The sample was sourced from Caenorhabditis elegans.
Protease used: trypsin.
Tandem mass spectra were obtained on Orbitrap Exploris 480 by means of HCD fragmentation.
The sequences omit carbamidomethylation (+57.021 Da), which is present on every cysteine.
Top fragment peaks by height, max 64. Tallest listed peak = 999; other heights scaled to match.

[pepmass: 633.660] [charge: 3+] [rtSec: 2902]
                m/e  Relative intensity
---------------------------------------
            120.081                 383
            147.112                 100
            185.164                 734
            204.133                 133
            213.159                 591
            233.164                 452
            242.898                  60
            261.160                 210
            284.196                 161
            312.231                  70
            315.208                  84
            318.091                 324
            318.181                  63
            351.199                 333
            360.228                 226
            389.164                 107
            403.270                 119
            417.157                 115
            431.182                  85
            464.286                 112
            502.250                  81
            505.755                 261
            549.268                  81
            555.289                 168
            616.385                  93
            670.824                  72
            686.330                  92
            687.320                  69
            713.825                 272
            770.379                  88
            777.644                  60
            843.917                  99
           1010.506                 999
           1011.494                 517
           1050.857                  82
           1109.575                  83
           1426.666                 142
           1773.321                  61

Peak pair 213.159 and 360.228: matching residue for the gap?
The two peaks differ by 147.069; this matches phenylalanine (F), residue mass 147.068.

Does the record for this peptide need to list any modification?
Modifications to report: none.

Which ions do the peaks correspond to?
147.112 y1
549.268 y4
686.330 y5
1010.506 y8
505.755 y8++
1109.575 y9
555.289 y9++
1426.666 y12
713.825 y12++
770.379 y13++
843.917 y14++
213.159 b2
360.228 b3
185.164 a2
233.164 int LF-CO
261.160 int LF
318.091 int SDD
417.157 int SDDV
120.081 imm F

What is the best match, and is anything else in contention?
VLFISDDVPNIHECLK - 99%

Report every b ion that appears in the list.
b2 and b3.

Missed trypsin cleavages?
None were missed.

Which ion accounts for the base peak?
Peak m/z 1010.506 -> y8: the last 8 residues (PNIHECLK), charge 1+.

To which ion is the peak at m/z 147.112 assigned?
Ion y1 is the peak at m/z 147.112: the last residue (K), charge 1+.